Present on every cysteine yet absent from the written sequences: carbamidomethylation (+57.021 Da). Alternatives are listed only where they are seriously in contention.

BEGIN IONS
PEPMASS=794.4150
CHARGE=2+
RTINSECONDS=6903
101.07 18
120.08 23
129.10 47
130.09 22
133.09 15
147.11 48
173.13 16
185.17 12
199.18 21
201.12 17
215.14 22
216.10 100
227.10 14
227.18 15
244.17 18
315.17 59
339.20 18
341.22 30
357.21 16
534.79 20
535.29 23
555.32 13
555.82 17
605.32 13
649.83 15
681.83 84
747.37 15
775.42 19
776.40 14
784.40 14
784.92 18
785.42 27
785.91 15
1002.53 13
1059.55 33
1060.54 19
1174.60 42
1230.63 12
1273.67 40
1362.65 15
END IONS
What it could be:
* SQVVDGGGIGIIEESK | 99%
Modifications: none; Calculated monoisotopic mass: 1586.8152 Da; Mass error: +0.2 ppm; Intensity explained: 47%; Backbone bonds with an ion: 6 of 15; Protein match: Prostaglandin reductase 2 (PTGR2, Q8N8N7); Taxon: Homo sapiens; Precursor neutral mass: 1586.815 Da; Order not shown by the fragments: S1-Q2, D5-I9, G10-I11, I12-S15
Annotation: 216.10: b2 | 315.17: b3 | 147.11: y1 | 129.10: y1-H2O | 1174.60: y12 | 1273.67: y13 | 341.22: internal GIGI | 130.09: y1-NH3 | 199.18: internal II-CO | 775.42: y7 | 101.07: immonium Q | 227.18: internal II | 605.32: y5

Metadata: The sample analysed here came from Homo sapiens. Sample conditions: method: Q Exactive, LC-MS/MS. Fragmentation was carried out by HCD.